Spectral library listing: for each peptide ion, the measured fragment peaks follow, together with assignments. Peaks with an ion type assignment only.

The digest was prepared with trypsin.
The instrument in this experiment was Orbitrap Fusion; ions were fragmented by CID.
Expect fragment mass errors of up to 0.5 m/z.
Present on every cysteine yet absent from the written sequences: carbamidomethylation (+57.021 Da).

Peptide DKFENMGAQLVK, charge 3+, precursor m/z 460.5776
615.4(100) "y6";
634.3(35) "b5";
617.4(33) "b11(2+)";
383.3(30) "b6(2+)";
558.4(25) "y5";
616.4(25) "y6+i";
487.4(23) "y4";
373.9(16) "y7(2+)";
308.3(16) "y6(2+)";
411.9(15) "b7(2+)";
567.9(14) "b10(2+)";
246.3(10) "y2";
447.4(10) "b8(2+)";
635.3(9) "b5+i";
359.4(9) "y3";
520.3(8) "b4";
765.4(8) "b6";
147.2(7) "y1";
488.4(5) "y4+i";
746.5(5) "y7"
Confidence: very strong, 99%